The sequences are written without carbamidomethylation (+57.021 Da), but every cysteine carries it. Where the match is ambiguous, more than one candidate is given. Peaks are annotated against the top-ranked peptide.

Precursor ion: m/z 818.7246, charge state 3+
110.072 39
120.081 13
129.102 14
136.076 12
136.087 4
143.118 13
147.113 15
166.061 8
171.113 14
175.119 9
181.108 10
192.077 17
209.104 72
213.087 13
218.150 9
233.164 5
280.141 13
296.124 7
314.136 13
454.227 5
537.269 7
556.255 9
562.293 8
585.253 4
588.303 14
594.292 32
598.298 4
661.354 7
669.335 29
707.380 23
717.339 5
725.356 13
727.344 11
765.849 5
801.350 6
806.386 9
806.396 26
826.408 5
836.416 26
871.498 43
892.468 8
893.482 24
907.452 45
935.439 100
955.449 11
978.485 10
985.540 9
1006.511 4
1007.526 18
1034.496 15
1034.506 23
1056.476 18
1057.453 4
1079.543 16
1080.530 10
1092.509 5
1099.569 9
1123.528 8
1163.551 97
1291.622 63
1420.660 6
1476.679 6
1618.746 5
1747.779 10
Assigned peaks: 147.113: y1 | 218.150: y2 | 537.269: y5 | 594.292: y6 | 707.380: y7 | 836.416: y8 | 907.452: y9 | 454.227: y9^2 | 978.485: y10 | 1079.543: y11 | 1291.622: y13 | 1420.660: y14 | 1123.528: y21^2 | 209.104: b2 | 280.141: b3 | 556.255: b5 | 669.335: b6 | 806.396: b7 | 935.439: b8 | 1034.506: b9 | 1163.551: b10 | 1476.679: b13 | 1618.746: b15 | 1747.779: b16 | 129.102: y1-18 | 181.108: a2 | 1006.511: a9 | 143.118: int. LG-28 | 171.113: int. LG | 213.087: int. PD | 296.124: int. PDT-18 | 314.136: int. PDT | 585.253: int. PDTAAE | 110.072: immonium H | 120.081: immonium F
Candidate: AHAEFLHEVEPDTAAELGSTMAK - almost certain, 99%
Chemical formula: C106H164N28O37S; Calculated monoisotopic mass: 2453.1533 Da; Intensity explained: 71%; Backbone bonds with an ion: 17 of 22; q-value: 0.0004; Neutral mass: 2453.152 Da

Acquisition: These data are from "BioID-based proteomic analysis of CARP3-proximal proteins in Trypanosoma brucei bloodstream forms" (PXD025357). Sample species: Trypanosoma brucei. Sample details: material: cells; time: bloodstream form. Proteolysis: trypsin. MS instrument: Q Exactive. The peak lists were processed by MaxQuant, which moves fragments of known charge to their 1+ m/z.